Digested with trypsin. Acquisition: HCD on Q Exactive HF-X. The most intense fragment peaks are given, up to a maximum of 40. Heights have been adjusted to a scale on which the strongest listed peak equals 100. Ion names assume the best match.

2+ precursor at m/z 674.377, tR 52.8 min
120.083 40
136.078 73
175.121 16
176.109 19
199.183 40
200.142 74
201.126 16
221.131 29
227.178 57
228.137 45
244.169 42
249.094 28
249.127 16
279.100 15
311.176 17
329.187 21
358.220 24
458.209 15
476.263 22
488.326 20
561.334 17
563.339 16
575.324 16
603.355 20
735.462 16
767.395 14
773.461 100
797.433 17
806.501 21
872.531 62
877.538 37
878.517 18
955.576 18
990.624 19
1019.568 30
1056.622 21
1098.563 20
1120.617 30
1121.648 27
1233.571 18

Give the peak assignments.
175.12 y1 +R
488.33 y4 +VTL
603.36 y5 +D
773.46 y7 +GL
872.53 y8 +V
1019.57 y9 +M(ox)
1120.62 y10 +T
228.14 b2 +NL
329.19 b3 +T
1056.62 y10-CH4SO
311.18 b3-H2O
458.21 b4-H2O
200.14 a2

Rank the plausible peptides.
NLTM(ox)VGLDVTLR (firm)
Likely also present: LLMLAAGHILAPK, charge 2, m/z 674.42; its peaks: b2 227.18, y2 244.17, b3 358.22, y7 735.46, y8 806.50, y9 877.54, y10 990.62